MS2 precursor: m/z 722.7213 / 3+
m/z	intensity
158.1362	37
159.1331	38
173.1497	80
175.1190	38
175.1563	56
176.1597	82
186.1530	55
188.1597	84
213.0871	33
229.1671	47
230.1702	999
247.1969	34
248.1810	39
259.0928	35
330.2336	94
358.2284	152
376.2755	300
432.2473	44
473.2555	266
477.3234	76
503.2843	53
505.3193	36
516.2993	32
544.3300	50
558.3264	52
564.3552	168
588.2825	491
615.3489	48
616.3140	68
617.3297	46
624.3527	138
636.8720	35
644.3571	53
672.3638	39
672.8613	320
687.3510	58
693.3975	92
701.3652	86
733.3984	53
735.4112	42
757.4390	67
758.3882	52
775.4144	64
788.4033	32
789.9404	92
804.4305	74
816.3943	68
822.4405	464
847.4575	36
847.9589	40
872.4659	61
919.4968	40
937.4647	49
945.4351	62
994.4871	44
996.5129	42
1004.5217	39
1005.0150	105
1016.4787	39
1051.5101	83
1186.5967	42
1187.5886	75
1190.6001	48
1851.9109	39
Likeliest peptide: (+229.16)-QDDLGK(+229.16)GGN(+0.98)EESTK(+229.16)
Confidence in the match: 0.99
Elemental formula: C82[13C]12H155N20[15N]3O34; Calculated mass: 2165.1420 Da; Precursor error: +0.0 ppm; Backbone bonds with an ion: 13 of 13; Precursor neutral mass: 2165.142 Da
Peak identities: whole tag = 230.1702, b3 = 588.2825, y5 = 822.4405, b9++ = 672.8613, y1 = 376.2755, b2 = 473.2555, y3 = 564.3552, b1 = 358.2284, a1 = 330.2336, y11++ = 789.9404, y4 = 693.3975, b4 = 701.3652, y8 = 1051.5101, y2 = 477.3234, y5-H2O = 804.4305, y10++ = 733.3984, b6++ = 558.3264, b5 = 758.3882, y6 = 937.4647, b8++ = 615.3489, y7 = 994.4871, y12++ isotope = 847.9589, y12++ = 847.4575, EE internal = 259.0928

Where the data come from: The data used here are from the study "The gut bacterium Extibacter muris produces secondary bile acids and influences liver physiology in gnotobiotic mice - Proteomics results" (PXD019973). The biological material was derived from Mus musculus. Protease for the digest: trypsin. The instrument was Q Exactive HF.